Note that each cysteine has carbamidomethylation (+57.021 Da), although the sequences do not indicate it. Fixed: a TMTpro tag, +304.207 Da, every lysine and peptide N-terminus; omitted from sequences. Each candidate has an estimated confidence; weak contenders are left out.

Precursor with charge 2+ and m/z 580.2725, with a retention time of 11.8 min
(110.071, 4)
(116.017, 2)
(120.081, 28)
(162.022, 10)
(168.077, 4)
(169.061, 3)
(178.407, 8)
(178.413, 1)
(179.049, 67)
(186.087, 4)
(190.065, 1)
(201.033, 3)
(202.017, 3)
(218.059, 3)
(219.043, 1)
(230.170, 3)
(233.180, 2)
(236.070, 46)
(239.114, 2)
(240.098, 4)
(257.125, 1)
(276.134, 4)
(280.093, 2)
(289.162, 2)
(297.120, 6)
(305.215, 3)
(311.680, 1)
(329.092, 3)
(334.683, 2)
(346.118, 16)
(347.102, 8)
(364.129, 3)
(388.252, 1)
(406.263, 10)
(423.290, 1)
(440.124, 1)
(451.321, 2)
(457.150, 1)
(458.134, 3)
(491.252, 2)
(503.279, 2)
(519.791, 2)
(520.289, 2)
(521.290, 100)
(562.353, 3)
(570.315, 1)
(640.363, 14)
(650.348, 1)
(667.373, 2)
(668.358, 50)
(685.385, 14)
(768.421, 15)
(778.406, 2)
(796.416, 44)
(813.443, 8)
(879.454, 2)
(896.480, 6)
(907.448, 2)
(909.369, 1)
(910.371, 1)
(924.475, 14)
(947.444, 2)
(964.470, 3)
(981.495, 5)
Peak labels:
y1: 179.049
y2: 236.070
y3: 364.129
b1: 406.263
b2: 521.290
b3: 668.358
b4: 796.416
b5: 924.475
b6: 981.495
y2-H2O: 218.059
y3-H2O: 346.118
y3-NH3: 347.102
b2-H2O: 503.279
b3-H2O: 650.348
b4-H2O: 778.406
b5-NH3: 907.448
b6-NH3: 964.470
a3: 640.363
a4: 768.421
a5: 896.480
internal-QG: 186.087
internal-QQ: 257.125
internal-FQ: 276.134
immonium F: 120.081
intact tag: 305.215
Possible peptides: {"TDFQQGC": "99%"}
Mods: only the fixed ones; Chemical formula: C42[13C]7H75N11[15N]2O17S; Calculated mass: 1158.5300 Da; Precursor error: +0.4 ppm; Bonds covered: 6 of 6; Species: Homo sapiens; Precursor neutral mass: 1158.530 Da; Specificity: one end was not made by the enzyme

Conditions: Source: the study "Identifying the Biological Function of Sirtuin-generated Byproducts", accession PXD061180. This sample is of Homo sapiens origin. Experimental condition: strain: HCT116; material: cell lysate; extract: soluble fraction after 48-58 °C heat gradient; multiplexed treatments: water control, O-acetyl-ADP-ribose, ADP-ribose, nicotinamide, NAD, AMP (1 mM each). Proteolysis: trypsin. Spectra were acquired by HCD fragmentation; the instrument was Orbitrap Fusion Lumos.